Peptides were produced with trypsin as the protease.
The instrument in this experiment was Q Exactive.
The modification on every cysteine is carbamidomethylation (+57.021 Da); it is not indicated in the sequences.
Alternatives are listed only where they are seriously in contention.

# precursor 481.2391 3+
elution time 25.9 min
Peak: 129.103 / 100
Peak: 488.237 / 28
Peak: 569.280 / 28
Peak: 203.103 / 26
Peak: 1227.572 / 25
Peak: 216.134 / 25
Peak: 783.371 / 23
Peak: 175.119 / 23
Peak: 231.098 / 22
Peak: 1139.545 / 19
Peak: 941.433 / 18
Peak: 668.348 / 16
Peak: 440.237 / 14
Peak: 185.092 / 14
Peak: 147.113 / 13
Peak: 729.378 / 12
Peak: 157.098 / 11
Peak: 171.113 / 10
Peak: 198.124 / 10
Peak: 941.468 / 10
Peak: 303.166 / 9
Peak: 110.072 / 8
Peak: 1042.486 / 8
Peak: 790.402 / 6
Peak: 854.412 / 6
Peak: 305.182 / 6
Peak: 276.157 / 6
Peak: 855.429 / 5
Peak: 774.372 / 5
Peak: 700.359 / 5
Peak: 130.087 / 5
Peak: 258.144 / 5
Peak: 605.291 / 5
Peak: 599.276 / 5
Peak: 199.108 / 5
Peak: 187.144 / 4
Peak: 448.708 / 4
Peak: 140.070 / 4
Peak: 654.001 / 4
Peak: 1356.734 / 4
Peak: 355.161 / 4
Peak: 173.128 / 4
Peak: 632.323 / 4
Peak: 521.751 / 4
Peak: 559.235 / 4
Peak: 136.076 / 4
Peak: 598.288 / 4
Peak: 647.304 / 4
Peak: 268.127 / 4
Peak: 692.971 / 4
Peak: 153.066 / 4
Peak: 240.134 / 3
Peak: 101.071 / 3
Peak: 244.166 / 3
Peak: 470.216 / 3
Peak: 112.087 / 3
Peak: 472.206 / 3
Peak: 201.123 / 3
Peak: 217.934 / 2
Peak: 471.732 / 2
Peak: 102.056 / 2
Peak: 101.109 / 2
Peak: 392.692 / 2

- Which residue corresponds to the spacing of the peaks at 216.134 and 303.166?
  gap=87.032; residue=serine (S); residue mass=87.032

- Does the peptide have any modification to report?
  No.

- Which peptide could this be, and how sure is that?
  #1 SKSPTSADVEQHR, 99%

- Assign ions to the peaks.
  175.119 is y(1), 440.237 is y(3), 569.280 is y(4), 668.348 is y(5), 783.371 is y(6), 854.412 is y(7), 1042.486 is y(9), 521.751 is y(9)++, 1139.545 is y(10), 216.134 is b(2), 303.166 is b(3), 198.124 is b(2)-H2O, 199.108 is b(2)-NH3, 855.429 is b(9)-H2O, 472.206 is DVEQ internal, 101.071 is imm. Q, 101.109 is imm. K, 102.056 is imm. E, 110.072 is imm. H, 112.087 is imm. R-NH3

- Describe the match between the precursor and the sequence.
  The computed m/z is 481.2392; the error is therefore -0.2 ppm.

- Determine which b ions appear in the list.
  b2 and b3.